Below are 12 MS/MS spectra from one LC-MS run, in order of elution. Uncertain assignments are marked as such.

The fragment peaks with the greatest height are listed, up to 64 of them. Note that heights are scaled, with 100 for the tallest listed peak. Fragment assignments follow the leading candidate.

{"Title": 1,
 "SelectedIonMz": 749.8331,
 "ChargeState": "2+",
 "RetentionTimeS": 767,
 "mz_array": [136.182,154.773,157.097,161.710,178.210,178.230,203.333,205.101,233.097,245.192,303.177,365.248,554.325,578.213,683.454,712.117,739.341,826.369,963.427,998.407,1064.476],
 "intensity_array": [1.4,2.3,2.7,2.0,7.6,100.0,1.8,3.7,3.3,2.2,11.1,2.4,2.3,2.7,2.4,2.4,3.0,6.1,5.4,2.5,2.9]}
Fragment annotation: 303.18 = y2, 739.34 = y6, 826.37 = y7, 963.43 = y8, 1064.48 = y9, 233.10 = b2, 205.10 = a2
Putative peptide: TMTTTHSYTGDQR (99%)
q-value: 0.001

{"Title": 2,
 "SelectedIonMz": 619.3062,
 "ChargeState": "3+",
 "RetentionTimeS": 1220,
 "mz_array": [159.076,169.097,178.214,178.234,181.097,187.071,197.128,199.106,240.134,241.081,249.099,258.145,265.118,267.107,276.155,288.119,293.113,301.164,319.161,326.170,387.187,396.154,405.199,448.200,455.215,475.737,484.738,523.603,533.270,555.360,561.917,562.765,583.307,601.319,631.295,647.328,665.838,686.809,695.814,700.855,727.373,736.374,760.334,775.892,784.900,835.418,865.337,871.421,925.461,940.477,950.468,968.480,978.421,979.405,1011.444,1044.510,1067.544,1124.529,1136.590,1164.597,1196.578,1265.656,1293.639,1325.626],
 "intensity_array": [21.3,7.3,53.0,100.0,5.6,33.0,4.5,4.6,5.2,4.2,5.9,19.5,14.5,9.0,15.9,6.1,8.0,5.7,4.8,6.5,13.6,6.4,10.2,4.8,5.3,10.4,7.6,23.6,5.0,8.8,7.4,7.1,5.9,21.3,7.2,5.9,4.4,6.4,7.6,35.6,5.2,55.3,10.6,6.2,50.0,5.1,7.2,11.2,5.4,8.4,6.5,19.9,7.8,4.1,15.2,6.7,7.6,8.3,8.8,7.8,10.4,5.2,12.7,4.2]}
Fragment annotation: 276.16 = y2, 405.20 = y3, 601.32 = y5, 301.16 = y5^2+, 700.86 = y13^2+, 736.37 = y14^2+, 784.90 = y15^2+, 523.60 = y15^3+, 835.42 = y16^2+, 187.07 = b2, 288.12 = b3, 258.15 = y2-H2O, 387.19 = y3-H2O, 583.31 = y5-H2O, 727.37 = y14-H2O^2+, 775.89 = y15-H2O^2+, 159.08 = a2, 240.13 = internal PAA, 326.17 = internal PVE, 455.22 = internal PVEE
Putative peptide: GETPAAERPASSTPVEEK (90%)
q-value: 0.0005

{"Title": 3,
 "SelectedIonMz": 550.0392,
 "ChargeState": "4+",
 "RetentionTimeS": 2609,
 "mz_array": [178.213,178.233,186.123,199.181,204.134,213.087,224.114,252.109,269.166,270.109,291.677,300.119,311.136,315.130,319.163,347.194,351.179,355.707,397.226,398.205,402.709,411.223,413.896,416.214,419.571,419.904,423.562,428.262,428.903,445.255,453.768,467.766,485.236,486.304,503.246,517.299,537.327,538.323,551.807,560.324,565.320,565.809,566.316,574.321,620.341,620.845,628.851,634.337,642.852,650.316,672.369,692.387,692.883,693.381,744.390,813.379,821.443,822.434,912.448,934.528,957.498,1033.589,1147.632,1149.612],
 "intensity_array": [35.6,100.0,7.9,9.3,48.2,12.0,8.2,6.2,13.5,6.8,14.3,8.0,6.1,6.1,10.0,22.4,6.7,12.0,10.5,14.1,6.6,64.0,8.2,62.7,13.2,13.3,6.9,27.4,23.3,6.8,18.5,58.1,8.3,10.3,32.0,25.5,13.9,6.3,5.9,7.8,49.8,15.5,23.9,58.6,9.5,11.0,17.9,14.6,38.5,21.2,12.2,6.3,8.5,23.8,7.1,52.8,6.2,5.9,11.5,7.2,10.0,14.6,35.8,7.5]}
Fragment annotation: 204.13 = y2, 319.16 = y3, 416.21 = y4, 503.25 = y5, 650.32 = y6, 813.38 = y7, 912.45 = y8, 186.12 = b3^2+, 428.26 = b4, 565.32 = b5, 693.38 = b6, 347.19 = b6^2+, 821.44 = b7, 411.22 = b7^2+, 934.53 = b8, 467.77 = b8^2+, 1033.59 = b9, 517.30 = b9^2+, 1147.63 = b10, 574.32 = b10^2+, 642.85 = b11^2+, 428.90 = b11^3+, 692.39 = b12^2+, 398.21 = y4-H2O, 485.24 = y5-H2O, 402.71 = b7-NH3^2+, 565.81 = b10-NH3^2+, 634.34 = b11-NH3^2+, 537.33 = a5, 213.09 = internal PD, 224.11 = internal NH-CO, 252.11 = internal NH, 270.11 = internal PDG, 300.12 = internal SPD, 351.18 = internal VNH, 566.32 = b10-NH3^2+ isotope, 692.88 = b12^2+ isotope
Putative peptide: RLTGHQQLVNHVYFSPDGK selected as M+1 (99%)
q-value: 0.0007

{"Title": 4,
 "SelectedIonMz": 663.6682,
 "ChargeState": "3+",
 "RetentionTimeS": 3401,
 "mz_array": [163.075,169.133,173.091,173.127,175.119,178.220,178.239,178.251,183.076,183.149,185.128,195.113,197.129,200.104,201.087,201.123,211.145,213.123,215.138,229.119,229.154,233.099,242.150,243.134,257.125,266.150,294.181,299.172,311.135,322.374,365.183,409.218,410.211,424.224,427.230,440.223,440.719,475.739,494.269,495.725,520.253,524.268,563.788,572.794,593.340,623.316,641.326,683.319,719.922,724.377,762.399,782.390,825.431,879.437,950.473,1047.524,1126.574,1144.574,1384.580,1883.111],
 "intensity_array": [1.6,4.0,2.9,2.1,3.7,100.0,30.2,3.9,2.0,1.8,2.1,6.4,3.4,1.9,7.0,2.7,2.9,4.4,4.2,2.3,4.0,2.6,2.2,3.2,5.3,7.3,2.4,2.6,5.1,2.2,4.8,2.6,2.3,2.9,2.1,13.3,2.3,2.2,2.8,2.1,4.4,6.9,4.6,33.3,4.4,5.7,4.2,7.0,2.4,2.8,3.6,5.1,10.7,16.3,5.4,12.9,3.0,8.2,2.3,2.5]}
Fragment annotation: none
Putative peptide: no reliable match

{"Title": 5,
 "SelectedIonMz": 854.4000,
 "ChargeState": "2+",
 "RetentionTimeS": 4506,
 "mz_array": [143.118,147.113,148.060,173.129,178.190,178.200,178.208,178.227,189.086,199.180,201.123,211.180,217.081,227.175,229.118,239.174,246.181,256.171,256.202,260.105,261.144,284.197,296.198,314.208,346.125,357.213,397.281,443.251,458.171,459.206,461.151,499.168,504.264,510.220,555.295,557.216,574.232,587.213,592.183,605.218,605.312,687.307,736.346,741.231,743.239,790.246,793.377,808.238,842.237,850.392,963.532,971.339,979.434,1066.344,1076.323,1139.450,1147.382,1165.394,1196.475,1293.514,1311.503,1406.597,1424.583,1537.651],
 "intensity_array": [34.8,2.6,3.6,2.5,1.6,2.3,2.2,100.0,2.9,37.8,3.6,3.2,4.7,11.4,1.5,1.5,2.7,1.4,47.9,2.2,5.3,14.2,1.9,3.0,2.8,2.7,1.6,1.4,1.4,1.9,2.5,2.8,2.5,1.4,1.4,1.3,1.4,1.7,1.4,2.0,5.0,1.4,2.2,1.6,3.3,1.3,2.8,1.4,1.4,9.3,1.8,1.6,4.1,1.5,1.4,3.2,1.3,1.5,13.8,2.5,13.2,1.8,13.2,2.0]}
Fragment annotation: 147.11 = y1, 246.18 = y2, 504.26 = y4, 605.31 = y5, 736.35 = y6, 793.38 = y7, 850.39 = y8, 979.43 = y9, 1139.45 = y10, 1196.48 = y11, 1311.50 = y12, 1424.58 = y13, 1537.65 = y14, 284.20 = b2, 397.28 = b3, 357.21 = y3-H2O, 1293.51 = y12-H2O, 1406.60 = y13-H2O, 143.12 = a1, 256.20 = a2, 199.18 = internal LL-CO, 201.12 = internal LD-CO, 227.18 = internal LL, 229.12 = internal LD, 459.21 = internal TEEV
Putative peptide: [Carbamidomethyl]-LLLDGC[Carbamidomethyl]EGGMTEEVK (65%); alternatively none of these (35%)

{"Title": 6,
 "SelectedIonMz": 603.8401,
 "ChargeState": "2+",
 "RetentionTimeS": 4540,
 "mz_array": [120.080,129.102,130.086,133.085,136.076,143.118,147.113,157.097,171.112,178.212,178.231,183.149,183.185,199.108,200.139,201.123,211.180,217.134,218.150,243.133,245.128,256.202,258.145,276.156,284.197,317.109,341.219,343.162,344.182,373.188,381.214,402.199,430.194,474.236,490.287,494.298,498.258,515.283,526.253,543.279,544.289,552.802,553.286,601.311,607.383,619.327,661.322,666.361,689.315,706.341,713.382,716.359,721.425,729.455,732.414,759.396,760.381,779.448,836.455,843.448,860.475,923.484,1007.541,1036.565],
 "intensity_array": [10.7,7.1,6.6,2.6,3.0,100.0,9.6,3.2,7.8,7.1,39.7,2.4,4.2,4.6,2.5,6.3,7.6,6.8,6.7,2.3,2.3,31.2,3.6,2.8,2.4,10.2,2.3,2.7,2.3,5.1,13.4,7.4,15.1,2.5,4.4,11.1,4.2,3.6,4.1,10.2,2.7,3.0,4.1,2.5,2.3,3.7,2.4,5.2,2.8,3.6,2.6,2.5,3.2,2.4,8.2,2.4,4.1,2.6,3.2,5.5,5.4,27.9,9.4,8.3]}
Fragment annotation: 147.11 = y1, 218.15 = y2, 381.21 = y3, 494.30 = y4, 607.38 = y5, 721.43 = y6, 836.46 = y7, 923.48 = y8, 1036.57 = y9, 171.11 = b1, 284.20 = b2, 713.38 = b6, 129.10 = y1-H2O, 130.09 = y1-NH3, 200.14 = y2-H2O, 201.12 = y2-NH3, 143.12 = a1, 256.20 = a2, 317.11 = internal SDN, 341.22 = internal NIL, 343.16 = internal DNI, 430.19 = internal ISDN, 136.08 = imm(Y)
Putative peptide: [Carbamidomethyl]-IISDNILYAK (90%)
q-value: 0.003

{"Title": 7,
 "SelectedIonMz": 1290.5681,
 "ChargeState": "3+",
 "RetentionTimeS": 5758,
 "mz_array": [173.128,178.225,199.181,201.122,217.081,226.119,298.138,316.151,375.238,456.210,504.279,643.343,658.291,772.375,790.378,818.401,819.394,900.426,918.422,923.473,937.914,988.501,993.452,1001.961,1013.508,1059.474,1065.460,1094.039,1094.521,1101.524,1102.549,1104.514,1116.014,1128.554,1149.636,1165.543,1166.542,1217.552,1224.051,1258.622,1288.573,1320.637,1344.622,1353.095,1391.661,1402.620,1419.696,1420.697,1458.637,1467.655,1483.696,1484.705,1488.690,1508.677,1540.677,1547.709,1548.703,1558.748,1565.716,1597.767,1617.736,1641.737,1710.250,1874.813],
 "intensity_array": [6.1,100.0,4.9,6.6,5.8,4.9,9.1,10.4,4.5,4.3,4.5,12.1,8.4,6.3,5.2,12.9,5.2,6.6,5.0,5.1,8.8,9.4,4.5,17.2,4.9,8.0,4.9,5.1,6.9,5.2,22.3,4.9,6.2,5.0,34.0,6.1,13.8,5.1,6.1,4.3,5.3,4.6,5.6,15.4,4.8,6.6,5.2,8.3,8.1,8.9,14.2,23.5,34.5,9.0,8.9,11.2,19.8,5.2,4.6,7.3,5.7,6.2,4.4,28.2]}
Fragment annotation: 375.24 = y3, 504.28 = y4, 818.40 = y7, 988.50 = y9, 1102.55 = y10, 1488.69 = y14, 1617.74 = y15, 1874.81 = y17, 937.91 = y17^2+, 1001.96 = y18^2+, 1059.47 = y19^2+, 1116.01 = y20^2+, 1166.54 = y21^2+, 1224.05 = y22^2+, 1288.57 = y23^2+, 1353.10 = y24^2+, 1402.62 = y25^2+, 1540.68 = y27^2+, 201.12 = b2, 316.15 = b3, 993.45 = y18-NH3^2+, 1458.64 = y26-NH3^2+, 1508.68 = y27-CH4SO^2+, 298.14 = b3-H2O, 456.21 = b5-H2O, 173.13 = a2, 217.08 = internal TD
Putative peptide: VTDASDSLM[Oxidation]EVEEDTLDKPC[Carbamidomethyl]EPSSDNGLGQEELSR selected as M+1 (99%)
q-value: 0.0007

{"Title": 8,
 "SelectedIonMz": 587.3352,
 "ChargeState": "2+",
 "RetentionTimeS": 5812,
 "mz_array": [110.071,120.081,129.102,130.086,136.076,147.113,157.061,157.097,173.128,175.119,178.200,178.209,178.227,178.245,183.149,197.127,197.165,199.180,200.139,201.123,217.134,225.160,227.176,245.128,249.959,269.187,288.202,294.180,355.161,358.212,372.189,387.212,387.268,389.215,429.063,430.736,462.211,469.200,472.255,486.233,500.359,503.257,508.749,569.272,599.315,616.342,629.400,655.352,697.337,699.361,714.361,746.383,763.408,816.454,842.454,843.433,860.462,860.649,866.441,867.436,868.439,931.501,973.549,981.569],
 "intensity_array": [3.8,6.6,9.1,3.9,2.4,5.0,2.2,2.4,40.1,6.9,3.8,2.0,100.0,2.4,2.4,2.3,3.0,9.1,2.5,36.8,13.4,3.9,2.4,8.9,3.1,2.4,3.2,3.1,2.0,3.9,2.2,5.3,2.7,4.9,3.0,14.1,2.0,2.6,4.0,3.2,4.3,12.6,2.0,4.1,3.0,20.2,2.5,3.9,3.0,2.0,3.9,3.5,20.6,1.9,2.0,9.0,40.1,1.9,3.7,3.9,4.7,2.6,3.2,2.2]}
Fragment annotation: 147.11 = y1, 389.22 = y3, 503.26 = y4, 616.34 = y5, 763.41 = y6, 860.46 = y7, 430.74 = y7^2+, 973.55 = y8, 201.12 = b2, 129.10 = y1-H2O, 130.09 = y1-NH3, 372.19 = y3-NH3, 486.23 = y4-NH3, 599.32 = y5-NH3, 746.38 = y6-NH3, 843.43 = y7-NH3, 173.13 = a2, 199.18 = internal LL-CO, 217.13 = internal PF-CO, 227.18 = internal LL, 245.13 = internal PF, 358.21 = internal LPF, 472.26 = internal PFLN, 714.36 = internal PFLNNQ, 120.08 = imm(F)
Putative peptide: SLLPFLNNQK (99%)
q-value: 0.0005

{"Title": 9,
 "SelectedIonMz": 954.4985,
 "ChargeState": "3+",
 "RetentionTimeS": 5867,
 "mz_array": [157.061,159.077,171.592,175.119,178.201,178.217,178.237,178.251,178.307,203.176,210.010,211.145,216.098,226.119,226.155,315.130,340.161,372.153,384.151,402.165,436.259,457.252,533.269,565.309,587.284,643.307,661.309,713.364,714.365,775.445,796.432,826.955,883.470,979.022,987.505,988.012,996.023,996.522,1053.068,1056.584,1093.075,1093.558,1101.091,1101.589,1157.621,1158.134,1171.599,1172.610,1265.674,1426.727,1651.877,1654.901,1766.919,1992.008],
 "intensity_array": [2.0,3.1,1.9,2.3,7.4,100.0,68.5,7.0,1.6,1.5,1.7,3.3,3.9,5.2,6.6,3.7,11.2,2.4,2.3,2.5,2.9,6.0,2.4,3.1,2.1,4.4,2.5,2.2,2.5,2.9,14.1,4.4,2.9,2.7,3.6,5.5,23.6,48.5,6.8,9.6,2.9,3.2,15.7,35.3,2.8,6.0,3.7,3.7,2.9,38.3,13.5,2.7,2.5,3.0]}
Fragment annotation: 175.12 = y1, 457.25 = y5, 796.43 = y8, 1056.58 = y10, 1171.60 = y11, 1426.73 = y14, 1651.88 = y16, 883.47 = y17^2+, 996.02 = y19^2+, 1101.09 = y21^2+, 1157.62 = y22^2+, 159.08 = b2, 661.31 = b7, 987.51 = y19-NH3^2+, 315.13 = b4-H2O, 402.17 = b5-H2O, 643.31 = b7-H2O, 226.12 = internal GPA, 340.16 = internal PQN, 436.26 = internal PLPQ, 565.31 = internal PQNPK, 988.01 = y19-NH3^2+ isotope, 996.52 = y19^2+ isotope, 1101.59 = y21^2+ isotope, 1172.61 = y11 isotope
Putative peptide: SASSSQLPLPQNPKPSADFLPLEGGPAR (90%)
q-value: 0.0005

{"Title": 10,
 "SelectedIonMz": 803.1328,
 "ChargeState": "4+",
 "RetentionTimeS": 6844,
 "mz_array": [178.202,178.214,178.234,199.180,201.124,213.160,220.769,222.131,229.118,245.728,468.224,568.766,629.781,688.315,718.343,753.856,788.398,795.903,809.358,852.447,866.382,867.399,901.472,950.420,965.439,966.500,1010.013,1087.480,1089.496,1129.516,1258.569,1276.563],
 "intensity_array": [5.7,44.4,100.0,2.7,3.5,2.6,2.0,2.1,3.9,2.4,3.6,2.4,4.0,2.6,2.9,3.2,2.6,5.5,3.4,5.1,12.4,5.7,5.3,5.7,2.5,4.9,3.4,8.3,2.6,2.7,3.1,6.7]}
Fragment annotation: 950.42 = y9, 1087.48 = y10, 867.40 = y16^2+, 809.36 = b7, 866.38 = b8, 1276.56 = b12, 688.32 = b13^2+, 201.12 = y4-NH3^2+, 1129.52 = b11-H2O, 1258.57 = b12-H2O, 629.78 = b12-H2O^2+
Putative peptide: FGGFRDEGPPSEVVEVATFVHAC[Carbamidomethyl]EGDAVTK selected as M+2 (60%); alternatively none of these (40%)

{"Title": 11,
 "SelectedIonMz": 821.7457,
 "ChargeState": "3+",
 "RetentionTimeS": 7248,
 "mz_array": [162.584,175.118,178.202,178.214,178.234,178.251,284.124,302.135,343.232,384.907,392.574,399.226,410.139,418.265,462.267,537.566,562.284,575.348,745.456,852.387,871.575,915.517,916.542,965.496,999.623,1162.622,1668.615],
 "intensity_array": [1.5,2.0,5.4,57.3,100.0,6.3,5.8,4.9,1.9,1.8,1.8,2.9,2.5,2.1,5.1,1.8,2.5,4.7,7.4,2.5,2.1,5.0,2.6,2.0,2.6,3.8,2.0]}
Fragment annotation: 175.12 = y1, 462.27 = y4, 575.35 = y5, 745.46 = y7, 302.14 = b3, 852.39 = b7, 965.50 = b8, 562.28 = b10^2+, 284.12 = b3-H2O
Putative peptide: DSVLWNHLGTLSC[Carbamidomethyl]SM[Oxidation]GLLSISR selected as M+1 (90%)
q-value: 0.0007

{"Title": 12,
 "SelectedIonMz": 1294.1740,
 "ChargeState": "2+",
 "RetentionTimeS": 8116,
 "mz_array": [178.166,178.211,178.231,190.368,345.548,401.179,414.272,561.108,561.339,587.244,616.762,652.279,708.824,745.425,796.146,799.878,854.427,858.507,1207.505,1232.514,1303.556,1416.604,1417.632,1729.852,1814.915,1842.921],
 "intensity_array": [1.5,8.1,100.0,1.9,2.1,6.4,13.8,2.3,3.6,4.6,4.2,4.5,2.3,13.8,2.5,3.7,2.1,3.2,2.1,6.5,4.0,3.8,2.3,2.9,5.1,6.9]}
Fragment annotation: 414.27 = y4, 561.34 = y5, 745.43 = y7, 858.51 = y8, 401.18 = b3, 587.24 = b5, 1232.51 = b11, 1303.56 = b12, 652.28 = b12^2+, 708.82 = b13^2+, 1729.85 = b16, 1842.92 = b17
Putative peptide: REDGEPVGYNDALITVLPSFPGIK (90%)
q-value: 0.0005

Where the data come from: This one is from Arabidopsis thaliana. The study asks whether the Arabidopsis histone chaperone ASF1 works with the HIRA (H3.3) or CAF-1 (H3.1) deposition pathway. Immunoprecipitation-mass spectrometry of tagged ASF1A and ASF1B from inflorescences identified interacting proteins, alongside genetic, chromatin and transcriptomic analyses of asf1 mutants. Recorded for this sample: strain: Col-0; method: IP-MS, 140 min gradient, Orbitrap. enzyme=trypsin. For these spectra the fragmentation method was HCD.